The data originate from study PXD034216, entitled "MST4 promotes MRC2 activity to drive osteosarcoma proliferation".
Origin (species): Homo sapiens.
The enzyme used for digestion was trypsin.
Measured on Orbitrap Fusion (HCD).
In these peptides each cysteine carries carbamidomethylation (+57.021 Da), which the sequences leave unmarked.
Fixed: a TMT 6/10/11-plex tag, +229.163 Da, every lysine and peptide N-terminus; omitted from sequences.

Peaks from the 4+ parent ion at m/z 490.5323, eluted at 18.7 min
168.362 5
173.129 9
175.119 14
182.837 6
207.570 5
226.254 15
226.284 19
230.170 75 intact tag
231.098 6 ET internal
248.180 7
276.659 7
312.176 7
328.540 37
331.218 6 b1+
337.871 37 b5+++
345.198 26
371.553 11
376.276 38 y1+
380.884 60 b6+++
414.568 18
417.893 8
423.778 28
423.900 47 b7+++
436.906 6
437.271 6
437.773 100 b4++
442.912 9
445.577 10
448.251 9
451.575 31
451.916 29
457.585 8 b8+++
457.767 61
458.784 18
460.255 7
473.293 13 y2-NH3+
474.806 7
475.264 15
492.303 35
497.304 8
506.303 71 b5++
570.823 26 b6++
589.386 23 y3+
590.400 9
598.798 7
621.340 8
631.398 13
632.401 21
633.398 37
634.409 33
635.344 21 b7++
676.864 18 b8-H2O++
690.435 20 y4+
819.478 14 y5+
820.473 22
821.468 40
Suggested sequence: TEGKHEETVNK
P(correct): 99%
Modifications: only the fixed ones
Theoretical neutral mass: 1958.1041 Da
Error: -2.1 ppm
Intensity explained: 47%
Protein: TATA element modulatory factor (TMF1, P82094)
Residues: 173-183
Protein's organism: Homo sapiens
Neutral mass: 1958.100 Da